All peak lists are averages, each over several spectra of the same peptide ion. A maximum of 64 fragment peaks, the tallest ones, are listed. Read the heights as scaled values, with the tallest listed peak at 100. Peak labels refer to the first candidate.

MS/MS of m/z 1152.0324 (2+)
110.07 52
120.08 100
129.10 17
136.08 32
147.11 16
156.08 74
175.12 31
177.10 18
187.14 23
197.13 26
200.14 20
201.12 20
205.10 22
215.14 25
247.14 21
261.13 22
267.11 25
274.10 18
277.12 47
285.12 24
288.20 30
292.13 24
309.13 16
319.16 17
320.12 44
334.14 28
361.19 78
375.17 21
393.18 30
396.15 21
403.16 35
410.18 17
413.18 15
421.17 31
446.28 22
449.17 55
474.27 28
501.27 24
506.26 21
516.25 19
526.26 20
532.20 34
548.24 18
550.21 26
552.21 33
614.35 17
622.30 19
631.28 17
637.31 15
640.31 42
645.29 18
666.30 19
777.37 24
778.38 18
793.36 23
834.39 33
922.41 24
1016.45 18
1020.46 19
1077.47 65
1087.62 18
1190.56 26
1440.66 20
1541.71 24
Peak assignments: 110.07 Imm-H, 120.08 Imm-F, 136.08 Imm-Y, 156.08 y1, 177.10 internal GF-28, 187.14 a2, 197.13 b2-18, 201.12 internal VT, 205.10 internal GF, 215.14 b2, 267.11 y2-18, 274.10 internal TN[+0.9840]G, 277.12 internal FE, 285.12 y2, 309.13 internal GHN, 320.12 internal N[+0.9840]GF, 334.14 internal GFE, 396.15 y3-17, 413.18 y3, 421.17 internal TN[+0.9840]GF, 449.17 internal N[+0.9840]GFE, 516.25 b5-18, 526.26 y4, 622.30 y5-18, 640.31 y5, 645.29 b6-18, 777.37 y6, 834.39 y7, 1020.46 y9, 1077.47 y10, 1190.56 y11, 1440.66 y13, 1541.71 y14
Match: LTN[+0.9840]GFEVTSYIGGEGHNLQEH [high]
Molecular formula: C100H147N27O36
Matched intensity: 58%
Backbone bonds with an ion: 13 of 20
From protein: Small ribosomal subunit protein uS12 (rpsL, P0A7S3)
Protein positions: 57-77

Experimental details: This sample is of Escherichia coli origin. Which fragmentation method? HCD.